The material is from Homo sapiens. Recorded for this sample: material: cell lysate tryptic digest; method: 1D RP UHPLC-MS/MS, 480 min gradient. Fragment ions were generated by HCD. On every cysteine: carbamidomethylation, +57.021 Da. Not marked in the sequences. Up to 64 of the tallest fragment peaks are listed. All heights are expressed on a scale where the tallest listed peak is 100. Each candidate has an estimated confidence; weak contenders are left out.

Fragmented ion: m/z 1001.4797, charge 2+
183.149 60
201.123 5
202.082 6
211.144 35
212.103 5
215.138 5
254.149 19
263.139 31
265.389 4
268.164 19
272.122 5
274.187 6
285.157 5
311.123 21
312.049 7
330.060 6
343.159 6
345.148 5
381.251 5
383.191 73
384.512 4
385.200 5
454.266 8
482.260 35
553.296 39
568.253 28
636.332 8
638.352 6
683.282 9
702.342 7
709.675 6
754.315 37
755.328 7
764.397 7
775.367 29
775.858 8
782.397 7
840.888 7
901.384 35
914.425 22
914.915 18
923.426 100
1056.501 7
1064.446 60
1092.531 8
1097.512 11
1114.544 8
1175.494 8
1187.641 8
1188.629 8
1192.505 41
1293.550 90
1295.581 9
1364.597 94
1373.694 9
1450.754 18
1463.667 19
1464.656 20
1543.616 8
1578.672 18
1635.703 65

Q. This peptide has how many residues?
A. 17 amino acid residues.

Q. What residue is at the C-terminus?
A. Phenylalanine (F)

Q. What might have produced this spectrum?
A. (carb)-LPIGDVATQYFADRDMF (confidence 99%)

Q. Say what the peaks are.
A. {"923.426": "y16++", "1364.597": "y11", "1293.550": "y10", "383.191": "int(PIGD)", "1635.703": "y14", "1064.446": "y8", "183.149": "int(PI-CO)", "1192.505": "y9", "553.296": "int(PIGDVA)", "754.315": "y6", "482.260": "int(PIGDV)", "211.144": "int(PI)", "901.384": "y7", "568.253": "y4", "914.425": "y16-H2O++", "1463.667": "y12", "254.149": "b2", "268.164": "int(PIG)", "1578.672": "y13", "914.915": "y16-NH3++", "683.282": "y5", "343.159": "int(GDVA)", "638.352": "b6", "272.122": "int(GDV)"}

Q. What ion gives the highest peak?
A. What appears at m/z 923.426 is y16++, namely the last 16 residues (PIGDVATQYFADRDMF), charge 2+.